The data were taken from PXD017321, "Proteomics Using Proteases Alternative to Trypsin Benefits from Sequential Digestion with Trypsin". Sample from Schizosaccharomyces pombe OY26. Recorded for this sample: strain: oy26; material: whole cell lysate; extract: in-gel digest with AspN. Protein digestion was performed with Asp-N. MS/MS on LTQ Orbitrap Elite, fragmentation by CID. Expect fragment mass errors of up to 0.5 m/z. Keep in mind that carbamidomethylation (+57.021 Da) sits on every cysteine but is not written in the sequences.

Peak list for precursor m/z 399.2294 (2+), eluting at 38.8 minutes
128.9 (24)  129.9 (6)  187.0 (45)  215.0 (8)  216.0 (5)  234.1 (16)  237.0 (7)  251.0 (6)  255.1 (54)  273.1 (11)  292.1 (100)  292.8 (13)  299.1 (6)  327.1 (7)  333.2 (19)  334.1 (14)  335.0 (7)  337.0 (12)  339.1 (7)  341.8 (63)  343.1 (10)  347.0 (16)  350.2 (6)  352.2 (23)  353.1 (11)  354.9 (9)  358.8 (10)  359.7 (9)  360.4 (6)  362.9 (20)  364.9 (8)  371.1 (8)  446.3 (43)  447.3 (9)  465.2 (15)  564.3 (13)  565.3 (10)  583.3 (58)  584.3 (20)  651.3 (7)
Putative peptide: DVHLVSK [0.99]
Elemental formula: C35H60N10O11 | Theoretical neutral mass: 796.4443 Da | Backbone bonds with an ion: 6 of 6 | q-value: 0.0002 | From protein: Large ribosomal subunit protein uL10 (rpp0, O74864) | Position in protein: 155-161 | Precursor neutral mass: 796.444 Da | Residues the ladder does not order: none
Peak identities:
- y_2+, 234.1
- y_3+, 333.2
- y_4+, 446.3
- y_5+, 583.3
- y_5++, 292.1
- y_6++, 341.8
- b_2+, 215.0
- b_3+, 352.2
- b_4+, 465.2
- b_5+, 564.3
- b_6+, 651.3
- a_2+, 187.0
- y_4+ isotope, 447.3
- y_5+ isotope, 584.3